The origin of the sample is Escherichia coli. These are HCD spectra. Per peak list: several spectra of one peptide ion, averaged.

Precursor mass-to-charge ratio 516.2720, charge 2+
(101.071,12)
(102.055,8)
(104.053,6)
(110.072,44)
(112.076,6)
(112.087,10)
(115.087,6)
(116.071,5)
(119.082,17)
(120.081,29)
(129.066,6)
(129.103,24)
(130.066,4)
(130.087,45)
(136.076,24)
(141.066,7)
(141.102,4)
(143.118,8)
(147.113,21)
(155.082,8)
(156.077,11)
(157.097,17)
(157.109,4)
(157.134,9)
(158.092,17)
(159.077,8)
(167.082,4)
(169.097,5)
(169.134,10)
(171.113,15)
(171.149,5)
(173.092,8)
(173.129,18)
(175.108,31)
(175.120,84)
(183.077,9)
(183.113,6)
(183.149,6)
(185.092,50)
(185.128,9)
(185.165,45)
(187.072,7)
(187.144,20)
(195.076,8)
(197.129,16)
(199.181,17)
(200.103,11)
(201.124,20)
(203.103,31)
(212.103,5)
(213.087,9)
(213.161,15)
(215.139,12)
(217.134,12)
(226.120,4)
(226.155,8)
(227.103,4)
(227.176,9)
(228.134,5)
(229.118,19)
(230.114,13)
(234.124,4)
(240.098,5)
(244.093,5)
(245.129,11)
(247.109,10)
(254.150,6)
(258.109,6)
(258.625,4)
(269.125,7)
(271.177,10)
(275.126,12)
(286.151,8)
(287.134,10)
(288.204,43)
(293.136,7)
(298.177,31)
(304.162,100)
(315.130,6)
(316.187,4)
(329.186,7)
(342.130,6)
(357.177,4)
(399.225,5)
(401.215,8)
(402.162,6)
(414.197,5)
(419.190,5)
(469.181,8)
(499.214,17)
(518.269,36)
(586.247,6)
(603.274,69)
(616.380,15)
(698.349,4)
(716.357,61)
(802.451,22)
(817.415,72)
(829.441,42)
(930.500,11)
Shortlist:
- TTLLSPDER [0.99]
Modifications: none
Calculated mass: 1030.5295 Da
Explained intensity: 38%
Bonds covered: 7 of 8
Protein: Universal stress protein E (uspE, P0AAC0)
Residues: 49-57
Residues whose order the peaks leave open: none
Assignments:
| m/z | ion |
|---|---|
| 175.12 | y1 |
| 304.16 | y2 |
| 419.19 | y3 |
| 258.63 | y4 2+ |
| 603.27 | y5 |
| 716.36 | y6 |
| 829.44 | y7 |
| 203.10 | b2 |
| 316.19 | b3 |
| 157.11 | y1-H2O |
| 158.09 | y1-NH3 |
| 286.15 | y2-H2O |
| 287.13 | y2-NH3 |
| 402.16 | y3-NH3 |
| 499.21 | y4-NH3 |
| 586.25 | y5-NH3 |
| 293.14 | y5-H2O 2+ |
| 698.35 | y6-H2O |
| 185.09 | b2-H2O |
| 298.18 | b3-H2O |
| 175.11 | a2 |
| 342.13 | int(PDE) |
| 102.06 | immonium E |
| 112.09 | immonium R-NH3 |